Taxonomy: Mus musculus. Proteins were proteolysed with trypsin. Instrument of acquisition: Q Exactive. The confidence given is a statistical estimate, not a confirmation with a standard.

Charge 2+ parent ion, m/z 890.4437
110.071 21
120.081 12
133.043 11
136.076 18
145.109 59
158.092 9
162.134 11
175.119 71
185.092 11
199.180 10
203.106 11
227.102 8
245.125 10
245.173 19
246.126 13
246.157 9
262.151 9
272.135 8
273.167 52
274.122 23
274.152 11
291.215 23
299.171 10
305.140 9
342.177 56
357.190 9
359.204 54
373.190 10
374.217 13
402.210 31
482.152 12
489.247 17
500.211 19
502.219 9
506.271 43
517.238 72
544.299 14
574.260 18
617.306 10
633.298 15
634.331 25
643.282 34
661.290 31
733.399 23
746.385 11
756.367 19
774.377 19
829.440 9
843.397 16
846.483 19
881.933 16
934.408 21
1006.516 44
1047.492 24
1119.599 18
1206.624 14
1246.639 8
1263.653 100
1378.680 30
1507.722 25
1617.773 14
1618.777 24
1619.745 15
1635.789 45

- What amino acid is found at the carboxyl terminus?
  R, that is, arginine.

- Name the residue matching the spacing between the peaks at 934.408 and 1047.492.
  The spacing of 113.084 matches leucine or isoleucine (L/I), whose residue mass is 113.084.

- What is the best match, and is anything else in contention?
  (+144.10)-QEDGSLC(+57.02)LVQFPSR
Match confidence: 99%
Competing matches: none

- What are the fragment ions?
  175.119: y1 | 262.151: y2 | 359.204: y3 | 506.271: y4 | 634.331: y5 | 733.399: y6 | 846.483: y7 | 1006.516: y8 | 1119.599: y9 | 1206.624: y10 | 1263.653: y11 | 1378.680: y12 | 1507.722: y13 | 273.167: b1 | 402.210: b2 | 517.238: b3 | 574.260: b4 | 661.290: b5 | 774.377: b6 | 934.408: b7 | 1047.492: b8 | 158.092: y1-NH3 | 245.125: y2-NH3 | 342.177: y3-NH3 | 617.306: y5-NH3 | 500.211: b3-NH3 | 643.282: b5-H2O | 756.367: b6-H2O | 245.173: a1 | 374.217: a2 | 489.247: a3 | 633.298: a5 | 746.385: a6 | 881.933: precursor-NH3++ | 185.092: internal-PS | 246.126: internal-LC(+57.02)-CO | 274.122: internal-LC(+57.02) | 373.190: internal-C(+57.02)LV | 120.081: F immonium | 133.043: C(cam) immonium | 145.109: intact tag